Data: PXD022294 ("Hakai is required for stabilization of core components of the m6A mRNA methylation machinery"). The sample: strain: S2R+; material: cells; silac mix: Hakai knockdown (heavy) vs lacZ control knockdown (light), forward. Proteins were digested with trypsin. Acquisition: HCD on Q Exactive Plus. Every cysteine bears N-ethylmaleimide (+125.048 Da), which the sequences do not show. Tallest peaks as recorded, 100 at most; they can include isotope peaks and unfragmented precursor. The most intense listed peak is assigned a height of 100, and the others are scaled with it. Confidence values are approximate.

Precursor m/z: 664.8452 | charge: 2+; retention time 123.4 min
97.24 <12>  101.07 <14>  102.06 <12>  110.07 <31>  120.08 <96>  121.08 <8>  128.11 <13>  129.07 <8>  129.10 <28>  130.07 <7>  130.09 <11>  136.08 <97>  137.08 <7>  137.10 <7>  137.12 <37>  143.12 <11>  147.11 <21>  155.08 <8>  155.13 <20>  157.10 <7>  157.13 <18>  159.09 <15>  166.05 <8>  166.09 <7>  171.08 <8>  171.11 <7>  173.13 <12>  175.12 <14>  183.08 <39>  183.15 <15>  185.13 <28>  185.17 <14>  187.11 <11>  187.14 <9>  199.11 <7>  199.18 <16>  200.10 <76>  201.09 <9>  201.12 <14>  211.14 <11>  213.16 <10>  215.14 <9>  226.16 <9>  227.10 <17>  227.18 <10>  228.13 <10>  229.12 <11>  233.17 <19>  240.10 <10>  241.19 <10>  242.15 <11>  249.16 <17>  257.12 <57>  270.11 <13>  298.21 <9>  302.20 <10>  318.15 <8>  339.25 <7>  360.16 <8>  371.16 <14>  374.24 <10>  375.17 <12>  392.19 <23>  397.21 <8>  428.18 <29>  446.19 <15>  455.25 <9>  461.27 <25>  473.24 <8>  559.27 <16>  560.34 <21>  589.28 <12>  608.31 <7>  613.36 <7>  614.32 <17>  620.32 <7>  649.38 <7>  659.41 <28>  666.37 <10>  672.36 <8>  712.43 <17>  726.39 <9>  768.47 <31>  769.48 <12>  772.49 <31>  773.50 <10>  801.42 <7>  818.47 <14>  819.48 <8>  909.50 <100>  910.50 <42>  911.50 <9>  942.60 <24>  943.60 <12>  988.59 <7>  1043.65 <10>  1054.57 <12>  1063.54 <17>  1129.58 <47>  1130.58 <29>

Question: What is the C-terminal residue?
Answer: K (lysine).

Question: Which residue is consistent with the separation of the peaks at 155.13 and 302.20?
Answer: A gap of 147.07 fits phenylalanine (F), residue mass 147.07.

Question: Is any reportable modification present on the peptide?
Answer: Yes. To be listed: a heavy SILAC label on K11.

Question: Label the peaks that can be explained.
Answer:
| m/z | ion |
|---|---|
| 155.13 | y1 +K[+8.0142] |
| 302.20 | y2 +F |
| 649.38 | y5 +SFL |
| 909.50 | y7 +PY |
| 455.25 | y7^2 |
| 1129.58 | y9 +GY |
| 200.10 | b2 +AQ |
| 257.12 | b3 +G |
| 137.12 | y1-H2O |
| 620.32 | y10-H2O^2 |
| 183.08 | b2-NH3 |
| 240.10 | b3-NH3 |
| 318.15 | internal GYP |
| 608.31 | internal PYSFL |
| 101.07 | imm(Q) |
| 120.08 | imm(F) |
| 136.08 | imm(Y) |
| 121.08 | imm(F) 13C |
| 137.08 | imm(Y) 13C |
| 910.50 | y7 13C |
| 911.50 | y7 13C2 |
| 1130.58 | y9 13C |

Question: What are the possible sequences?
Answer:
1. AQGYPYSFLFK[+8.0142] (confidence 99%)

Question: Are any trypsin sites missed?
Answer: There are none.

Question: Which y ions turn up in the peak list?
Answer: y1, y2, y5, y7 and y9.